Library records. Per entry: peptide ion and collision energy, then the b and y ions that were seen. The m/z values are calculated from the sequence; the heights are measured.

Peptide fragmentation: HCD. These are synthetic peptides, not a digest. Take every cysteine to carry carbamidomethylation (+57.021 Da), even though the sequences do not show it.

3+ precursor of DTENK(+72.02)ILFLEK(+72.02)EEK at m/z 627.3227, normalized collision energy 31
147.1128/4089 y1+
217.0819/1221 b2+
276.1554/1721 y2+
330.6454/818 b5++
346.1245/370 b3+
367.6820/52 y5++
387.1874/2717 b6++
405.1980/2961 y3+
424.2240/421 y6++
460.1674/1703 b4+
497.7582/341 y7++
554.3002/595 y8++
605.3141/5224 y4+
610.8423/55 y9++
638.3270/52 b10++
660.2835/8764 b5+
710.9003/169 y10++
734.3567/6713 y5+
738.3850/131 b11++
773.3676/3989 b6+
847.4407/6161 y6+
886.4517/1406 b7+
994.5092/9999 y7+
1033.5200/319 b8+
1107.5933/3086 y8+
1220.6772/168 y9+

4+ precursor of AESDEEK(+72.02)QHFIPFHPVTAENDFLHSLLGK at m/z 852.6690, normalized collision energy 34
147.1128/2583 y1+
201.0870/9999 b2+
204.1343/4128 y2+
288.1190/771 b3+
317.2183/2512 y3+
327.7003/1620 y6++
403.1460/1106 b4+
430.3024/1219 y4+
457.7766/1128 y8++
517.3344/3303 y5+
547.6263/884 y15+++
593.3126/989 y16+++
642.3354/865 y17+++
654.3933/5624 y6+
722.8752/1528 y13++
767.4774/1626 y7+
772.4094/1170 y14++
820.9358/5429 y15++
884.4023/778 b14++
889.4652/876 y16++
914.5458/6576 y8+
932.9286/665 b15++
1002.5101/1874 y25+++
1011.5258/3391 y18++
1029.5728/712 y9+
1068.0679/803 y19++
1069.8630/1238 y27+++
1126.4647/690 b9+
1141.6021/786 y20++
1143.6157/2373 y10+
1210.1315/787 y21++
1272.6583/1246 y11+
1273.5331/1701 b10+
1343.6954/1614 y12+
1386.6172/2549 b11+
1444.7430/3955 y13+
1630.7384/785 b13+
1640.8643/3681 y15+

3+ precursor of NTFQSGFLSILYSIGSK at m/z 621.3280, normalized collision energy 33
147.1128/1239 y1+
216.0979/3191 b2+
234.1448/1412 y2+
291.1663/4714 y3+
363.1663/864 b3+
404.2504/2663 y4+
491.2249/1050 b4+
491.2824/4711 y5+
635.2784/1180 b6+
654.3457/9496 y6+
767.4298/9999 y7+
782.3468/1946 b7+
880.5139/2223 y8+
967.5459/4565 y9+

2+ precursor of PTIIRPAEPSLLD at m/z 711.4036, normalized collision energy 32
134.0448/829 y1+
199.1077/4025 b2+
247.1288/6259 y2+
312.1918/1402 b3+
360.2129/347 y3+
375.2371/1069 b7++
425.2758/784 b4+
439.7584/1157 b8++
447.2449/444 y4+
488.2847/1997 b9++
499.2693/395 y9++
531.8007/6259 b10++
544.2977/3481 y5+
581.3770/3769 b5+
588.3428/2502 b11++
612.3533/709 y11++
673.3403/550 y6+
744.3774/164 y7+
749.4669/312 b7+
841.4302/838 y8+
878.5094/9999 b8+
975.5622/1470 b9+
997.5313/916 y9+
1062.5942/4089 b10+
1110.6154/1293 y10+
1175.6783/7826 b11+
1223.6995/1883 y11+
1324.7471/616 y12+

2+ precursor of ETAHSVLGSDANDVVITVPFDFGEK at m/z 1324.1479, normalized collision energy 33
147.1128/828 y1+
276.1554/410 y2+
333.1768/1344 y3+
439.1936/1490 b4+
480.2453/3176 y4+
526.2256/1765 b5+
595.2722/1416 y5+
625.2940/1302 b6+
649.2864/621 b13++
738.3781/865 b7+
795.3995/680 b8+
839.3934/9999 y7+
882.4316/350 b9+
938.4618/991 y8+
997.4585/859 b10+
1039.5095/1024 y9+
1068.4956/443 b11+
1152.5935/510 y10+
1173.5842/305 y22++
1251.6620/530 y11+
1297.5656/931 b13+
1396.6339/760 b14+
1495.7023/521 b15+
1608.7864/341 b16+